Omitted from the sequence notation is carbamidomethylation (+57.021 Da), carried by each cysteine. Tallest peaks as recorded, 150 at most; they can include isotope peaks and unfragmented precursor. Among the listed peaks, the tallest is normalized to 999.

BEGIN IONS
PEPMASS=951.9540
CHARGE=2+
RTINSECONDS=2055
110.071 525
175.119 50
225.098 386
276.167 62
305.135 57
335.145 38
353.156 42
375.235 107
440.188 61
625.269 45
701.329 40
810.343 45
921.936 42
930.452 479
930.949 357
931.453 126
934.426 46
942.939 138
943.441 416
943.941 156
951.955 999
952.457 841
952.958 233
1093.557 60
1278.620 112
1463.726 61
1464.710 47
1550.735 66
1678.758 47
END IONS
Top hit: HSQSGQGQSTQTGSR(+0.98)VTR (prob. 90%)
Precursor mass error: -0.3 ppm; Explained intensity: 76%; Backbone bonds with an ion: 8 of 17; Protein match: Filaggrin-2 (FLG2, Q5D862); Location: 1249-1266; Precursor neutral mass: 1901.893 Da
Peak labels: 110.07 -> immonium H, 175.12 -> y1, 225.10 -> b2, 276.17 -> y2, 335.15 -> b3-H2O, 353.16 -> b3, 375.24 -> y3, 440.19 -> b4, 625.27 -> b6, 810.34 -> b8, 942.94 -> precursor-H2O++, 943.44 -> precursor-NH3++, 943.94 -> precursor-NH3++ isotope, 951.96 -> precursor++, 952.46 -> precursor++ isotope, 952.96 -> precursor++ 2nd isotope, 1093.56 -> y10, 1463.73 -> y14, 1550.74 -> y15

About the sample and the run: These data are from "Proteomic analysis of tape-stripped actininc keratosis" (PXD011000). The biological material was derived from Homo sapiens. Sample conditions: material: skin stratum corneum (tape strip); clinical group: actinic keratosis lesion. Enzyme: trypsin. Mass spectrometer: Q Exactive. Fragmentation method: HCD.